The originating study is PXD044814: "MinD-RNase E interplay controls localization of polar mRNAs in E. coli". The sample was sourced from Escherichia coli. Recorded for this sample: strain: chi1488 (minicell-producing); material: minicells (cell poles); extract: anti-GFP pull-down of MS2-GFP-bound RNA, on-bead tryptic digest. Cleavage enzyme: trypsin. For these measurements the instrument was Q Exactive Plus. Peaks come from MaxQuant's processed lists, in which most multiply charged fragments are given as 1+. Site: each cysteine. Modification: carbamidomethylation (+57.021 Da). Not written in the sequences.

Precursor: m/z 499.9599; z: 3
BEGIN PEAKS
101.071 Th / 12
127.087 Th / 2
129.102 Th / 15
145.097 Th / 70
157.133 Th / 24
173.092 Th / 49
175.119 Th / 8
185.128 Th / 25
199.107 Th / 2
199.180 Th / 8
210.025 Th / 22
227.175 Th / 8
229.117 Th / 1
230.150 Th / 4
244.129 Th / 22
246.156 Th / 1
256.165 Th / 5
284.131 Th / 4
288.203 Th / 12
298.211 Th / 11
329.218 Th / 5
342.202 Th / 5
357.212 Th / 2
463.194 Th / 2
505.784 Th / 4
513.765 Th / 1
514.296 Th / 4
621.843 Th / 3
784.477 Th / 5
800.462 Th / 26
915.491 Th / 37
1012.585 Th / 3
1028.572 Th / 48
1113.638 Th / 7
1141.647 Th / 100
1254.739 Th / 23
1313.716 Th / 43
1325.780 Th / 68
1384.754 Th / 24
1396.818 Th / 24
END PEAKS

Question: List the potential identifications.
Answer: TAAILLDTKGPEIR
Certainty: secure
Alternatives: -

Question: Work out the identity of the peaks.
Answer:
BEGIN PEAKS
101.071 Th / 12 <n/a>
127.087 Th / 2 <n/a>
129.102 Th / 15 <n/a>
145.097 Th / 70 <a2>
157.133 Th / 24 <int AI-28>
173.092 Th / 49 <b2>
175.119 Th / 8 <y1>
185.128 Th / 25 <int AI>
199.107 Th / 2 <n/a>
199.180 Th / 8 <int IL-28>
210.025 Th / 22 <n/a>
227.175 Th / 8 <int IL>
229.117 Th / 1 <int LD>
230.150 Th / 4 <int TK>
244.129 Th / 22 <b3>
246.156 Th / 1 <n/a>
256.165 Th / 5 <int AAI>
284.131 Th / 4 <n/a>
288.203 Th / 12 <y2>
298.211 Th / 11 <int AIL>
329.218 Th / 5 <a4>
342.202 Th / 5 <int LLD>
357.212 Th / 2 <b4>
463.194 Th / 2 <n/a>
505.784 Th / 4 <y9-18^2+>
513.765 Th / 1 <n/a>
514.296 Th / 4 <y4>
621.843 Th / 3 <n/a>
784.477 Th / 5 <n/a>
800.462 Th / 26 <y7>
915.491 Th / 37 <y8>
1012.585 Th / 3 <n/a>
1028.572 Th / 48 <y9>
1113.638 Th / 7 <n/a>
1141.647 Th / 100 <y10>
1254.739 Th / 23 <y11>
1313.716 Th / 43 <n/a>
1325.780 Th / 68 <y12>
1384.754 Th / 24 <n/a>
1396.818 Th / 24 <y13>
END PEAKS

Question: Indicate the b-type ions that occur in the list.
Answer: b2, b3 and b4.